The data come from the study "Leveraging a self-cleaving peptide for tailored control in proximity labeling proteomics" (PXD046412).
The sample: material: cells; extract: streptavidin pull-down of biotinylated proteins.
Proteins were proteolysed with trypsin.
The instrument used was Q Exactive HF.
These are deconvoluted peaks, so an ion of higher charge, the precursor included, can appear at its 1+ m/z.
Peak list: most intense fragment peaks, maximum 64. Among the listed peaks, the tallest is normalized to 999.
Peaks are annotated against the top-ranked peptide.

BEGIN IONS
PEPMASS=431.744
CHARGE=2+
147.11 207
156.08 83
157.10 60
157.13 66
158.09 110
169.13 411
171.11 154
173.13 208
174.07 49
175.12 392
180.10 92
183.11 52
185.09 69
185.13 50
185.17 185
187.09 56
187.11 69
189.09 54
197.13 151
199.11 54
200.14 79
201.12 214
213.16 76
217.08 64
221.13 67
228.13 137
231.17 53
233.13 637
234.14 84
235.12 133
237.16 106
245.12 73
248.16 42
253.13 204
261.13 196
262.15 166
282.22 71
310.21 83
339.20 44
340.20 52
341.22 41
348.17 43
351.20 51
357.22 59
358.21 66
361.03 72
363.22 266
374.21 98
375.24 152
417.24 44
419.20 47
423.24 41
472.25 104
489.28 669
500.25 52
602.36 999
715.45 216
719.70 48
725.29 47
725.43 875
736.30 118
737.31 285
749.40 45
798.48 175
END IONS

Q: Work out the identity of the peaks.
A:
mz,ion
175.12,y_1 +R
262.15,y_2 +S
375.24,y_3 +L
489.28,y_4 +N
602.36,y_5 +L
715.45,y_6 +L
261.13,b_2 +M(+15.99)L
374.21,b_3 +L
158.09,y_1-NH3
245.12,y_2-NH3
357.22,y_3-H2O
358.21,y_3-NH3
472.25,y_4-NH3
197.13,b_2-CH4SO
310.21,b_3-CH4SO
233.13,a_2
173.13,int. LS-CO
183.11,int. LS-H2O
200.14,int. LN-CO
201.12,int. LS
228.13,int. LN
341.22,int. LLN

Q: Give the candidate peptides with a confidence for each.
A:
1) M(+15.99)LLNLSR	0.99

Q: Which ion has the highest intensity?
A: The m/z 602.36 peak is y_5, meaning the last 5 residues (LNLSR), charge 1+.

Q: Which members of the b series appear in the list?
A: b2 and b3.

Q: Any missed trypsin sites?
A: There are none.